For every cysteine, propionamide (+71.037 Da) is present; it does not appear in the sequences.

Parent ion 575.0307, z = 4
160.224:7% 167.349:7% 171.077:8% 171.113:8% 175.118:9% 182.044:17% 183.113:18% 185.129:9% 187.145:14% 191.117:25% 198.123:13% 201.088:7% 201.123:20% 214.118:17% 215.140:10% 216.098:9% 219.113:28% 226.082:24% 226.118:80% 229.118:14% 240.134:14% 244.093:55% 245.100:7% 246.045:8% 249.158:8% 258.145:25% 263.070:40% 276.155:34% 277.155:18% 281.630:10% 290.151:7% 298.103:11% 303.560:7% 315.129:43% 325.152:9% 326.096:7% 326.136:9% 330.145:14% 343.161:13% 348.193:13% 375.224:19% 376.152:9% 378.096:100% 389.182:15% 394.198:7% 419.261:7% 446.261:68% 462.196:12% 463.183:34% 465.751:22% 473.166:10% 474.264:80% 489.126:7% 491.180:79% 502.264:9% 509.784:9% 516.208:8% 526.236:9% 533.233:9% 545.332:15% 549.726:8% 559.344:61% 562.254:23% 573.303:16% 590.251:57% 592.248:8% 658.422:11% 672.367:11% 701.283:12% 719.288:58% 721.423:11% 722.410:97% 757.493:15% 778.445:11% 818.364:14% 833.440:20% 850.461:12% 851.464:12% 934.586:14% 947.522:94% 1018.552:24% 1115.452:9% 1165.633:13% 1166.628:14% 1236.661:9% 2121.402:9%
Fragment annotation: internal-AV = 171.113, internal-LA = 185.129, internal-AF-CO = 191.117, internal-PQ-CO = 198.123, internal-EA = 201.088, internal-DL-CO = 201.123, internal-VN = 214.118, internal-NE-CO = 216.098, internal-AF = 219.113, internal-NE-H2O = 226.082, internal-PQ = 226.118, internal-DL = 229.118, internal-NE = 244.093, internal-YL-CO = 249.158, y2-H2O = 258.145, b2 = 263.070, y2 = 276.155, internal-YL = 277.155, internal-AFA = 290.151, internal-NEA = 315.129, internal-EVN-H2O = 325.152, internal-EVN = 343.161, internal-YLA = 348.193, y3 = 375.224, internal-M[Oxidation]DL = 376.152, b3 = 378.096, internal-PQY = 389.182, y4 = 446.261, internal-NEAF = 462.196, a4 = 463.183, y8-NH3^2 = 465.751, b4-H2O = 473.166, y8^2 = 474.264, b4 = 491.180, internal-PQYL = 502.264, y9^2 = 509.784, y5 = 559.344, a5 = 562.254, internal-PQYLA = 573.303, b5 = 590.251, internal-PQYLAV = 672.367, b6-H2O = 701.283, b6 = 719.288, y6 = 722.410, b7 = 818.364, y7-NH3 = 833.440, y7 = 850.461, y7 13C = 851.464, y8 = 947.522, y9 = 1018.552, b10-NH3 = 1115.452, y10 = 1165.633, y10 13C = 1166.628, y11 = 1236.661
Call: DM[Oxidation]DLVEVNEAFAPQYLAVEK - 99%
Chemical formula: C102H157N23O35S; Calculated monoisotopic mass: 2296.0933 Da; Matched intensity: 83%; Bonds covered: 16 of 19; Observed mass: 2296.094 Da

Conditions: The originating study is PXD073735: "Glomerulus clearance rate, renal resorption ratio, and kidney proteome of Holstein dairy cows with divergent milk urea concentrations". Species of origin: Bos taurus. Sample conditions: strain: German Holstein; material: kidney cortex and medulla; medium: total mixed ration, 15% crude protein. Digest: trypsin. Instrument of acquisition: Q Exactive HF.